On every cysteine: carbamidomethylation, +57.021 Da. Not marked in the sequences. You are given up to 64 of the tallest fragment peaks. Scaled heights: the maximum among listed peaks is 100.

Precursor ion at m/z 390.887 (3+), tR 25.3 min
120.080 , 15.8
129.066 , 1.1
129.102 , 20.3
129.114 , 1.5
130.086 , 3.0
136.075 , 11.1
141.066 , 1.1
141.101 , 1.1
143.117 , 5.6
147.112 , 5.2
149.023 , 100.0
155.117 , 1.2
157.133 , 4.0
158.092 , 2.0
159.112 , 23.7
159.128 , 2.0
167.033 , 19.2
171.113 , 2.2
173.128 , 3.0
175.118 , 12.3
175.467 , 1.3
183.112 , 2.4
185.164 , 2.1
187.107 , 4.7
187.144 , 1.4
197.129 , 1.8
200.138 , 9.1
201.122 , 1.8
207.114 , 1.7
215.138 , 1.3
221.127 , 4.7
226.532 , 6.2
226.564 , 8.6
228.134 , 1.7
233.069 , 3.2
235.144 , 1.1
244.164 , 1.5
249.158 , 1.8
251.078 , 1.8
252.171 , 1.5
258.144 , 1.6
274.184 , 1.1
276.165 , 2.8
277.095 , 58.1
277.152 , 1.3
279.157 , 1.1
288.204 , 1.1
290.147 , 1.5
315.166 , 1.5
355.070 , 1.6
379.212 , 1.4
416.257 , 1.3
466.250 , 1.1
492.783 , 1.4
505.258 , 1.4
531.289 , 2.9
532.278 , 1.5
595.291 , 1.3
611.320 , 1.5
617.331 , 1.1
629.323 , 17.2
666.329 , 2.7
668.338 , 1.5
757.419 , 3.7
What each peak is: 175.118 (y1+) | 290.147 (y2+) | 532.278 (y4+) | 629.323 (y5+) | 315.166 (y5++) | 757.419 (y6+) | 379.212 (y6++) | 492.783 (y8++) | 187.107 (b2+) | 158.092 (y1-NH3+) | 611.320 (y5-H2O+) | 159.112 (a2+) | 129.114 (immonium R)
Likeliest peptide: SVNIKPLEDR, 0.99
Molecular formula: C50H87N15O17 | Cleavages seen: 6 of 9 | Neutral mass: 1169.639 Da

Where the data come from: Proteins recovered from the wall material of a royal tomb were analysed by metaproteomics, without prior assumptions, to identify proteins and their taxonomic origins and so reconstruct the materials used in consecration rituals. One wall sample was prepared with short or long SDS-PAGE migration, with or without cysteine-modifying reagents. The sample: material: tomb wall material. Digestion: trypsin. Fragmentation by HCD; spectra measured on Orbitrap Exploris 480.